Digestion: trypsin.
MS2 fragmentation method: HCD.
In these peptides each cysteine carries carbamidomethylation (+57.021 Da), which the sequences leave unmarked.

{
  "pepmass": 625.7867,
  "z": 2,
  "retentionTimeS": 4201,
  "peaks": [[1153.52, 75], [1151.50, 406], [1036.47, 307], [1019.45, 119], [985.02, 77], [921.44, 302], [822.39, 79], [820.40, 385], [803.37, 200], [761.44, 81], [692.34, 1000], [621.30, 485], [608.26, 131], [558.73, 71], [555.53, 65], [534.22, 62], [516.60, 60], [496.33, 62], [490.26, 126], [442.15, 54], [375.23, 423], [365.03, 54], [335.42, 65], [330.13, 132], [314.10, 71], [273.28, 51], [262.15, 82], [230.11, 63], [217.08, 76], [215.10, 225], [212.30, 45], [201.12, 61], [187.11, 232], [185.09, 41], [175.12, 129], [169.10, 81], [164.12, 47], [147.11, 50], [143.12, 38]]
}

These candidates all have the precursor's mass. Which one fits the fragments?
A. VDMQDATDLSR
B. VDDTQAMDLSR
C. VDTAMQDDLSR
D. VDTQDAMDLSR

Answer: B

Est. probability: 99%
Peak assignments:
y6: 692.34
y5: 621.30
y3: 375.23
y10: 1151.50
y7: 820.40
y9: 1036.47
y8: 921.44
a2: 187.11
b2: 215.10
y7-NH3: 803.37
b3: 330.13
y1: 175.12
y4: 490.26
y9-NH3: 1019.45
y2: 262.15
DT internal: 217.08
TQ internal: 230.11
LS internal: 201.12